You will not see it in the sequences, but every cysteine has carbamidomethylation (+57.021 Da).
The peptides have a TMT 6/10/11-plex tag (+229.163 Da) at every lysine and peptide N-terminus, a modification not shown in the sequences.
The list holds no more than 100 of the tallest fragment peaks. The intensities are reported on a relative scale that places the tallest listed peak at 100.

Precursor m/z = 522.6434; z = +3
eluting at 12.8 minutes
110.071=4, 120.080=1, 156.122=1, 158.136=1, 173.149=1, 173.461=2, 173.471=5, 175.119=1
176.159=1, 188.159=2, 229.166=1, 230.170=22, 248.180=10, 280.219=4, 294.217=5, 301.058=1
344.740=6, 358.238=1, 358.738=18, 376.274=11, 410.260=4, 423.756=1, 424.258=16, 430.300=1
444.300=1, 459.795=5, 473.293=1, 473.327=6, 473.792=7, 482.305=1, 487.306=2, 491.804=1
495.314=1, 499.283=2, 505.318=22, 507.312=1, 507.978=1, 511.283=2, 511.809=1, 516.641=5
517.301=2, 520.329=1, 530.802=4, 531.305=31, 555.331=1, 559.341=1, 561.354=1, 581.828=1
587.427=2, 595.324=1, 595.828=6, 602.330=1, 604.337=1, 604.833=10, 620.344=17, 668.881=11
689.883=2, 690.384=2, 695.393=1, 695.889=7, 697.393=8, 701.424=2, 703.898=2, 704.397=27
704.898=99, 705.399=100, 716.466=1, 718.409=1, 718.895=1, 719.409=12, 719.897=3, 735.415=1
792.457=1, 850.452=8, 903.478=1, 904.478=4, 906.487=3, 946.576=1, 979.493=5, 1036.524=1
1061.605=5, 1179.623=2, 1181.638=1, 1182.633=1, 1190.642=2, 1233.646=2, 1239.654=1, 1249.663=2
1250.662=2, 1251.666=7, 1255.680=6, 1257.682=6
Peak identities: 376.27 is y1 +K, 505.32 is y2 +E, 620.34 is y3 +D, 719.41 is y4 +V, 850.45 is y5 +M, 979.49 is y6 +E, 587.43 is b1 +K, 294.22 is b1++, 716.47 is b2 +E, 358.74 is b2++, 424.26 is b3++ +M, 946.58 is b4 +V, 473.79 is b4++, 1061.61 is b5 +D, 531.31 is b5++, 1190.64 is b6 +E, 595.83 is b6++, 487.31 is y2-H2O, 602.33 is y3-H2O, 516.64 is p-H2O+++, 230.17 is whole tag
First choice: KEMVDEK
Estimated probability: 0.99
Mods: only the fixed ones
Elemental formula: C60[13C]12H123N12[15N]3O20S
Monoisotopic mass: 1564.9103 Da
Error: -1.2 ppm
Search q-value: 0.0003
Organism: Chaetomium thermophilum
Order taken from the database: none

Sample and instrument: In terms of species, the sample is from Thermochaetoides thermophila. Sample conditions: strain: CGMCC 3.17990; material: mycelium; medium: CCM medium; time: 3 days growth; temperature: 30, 50 and 55 °C mixed in one TMT set; fraction: 12. Proteins were subjected to digestion with trypsin. MS2 spectra: HCD, acquired on Q Exactive Plus.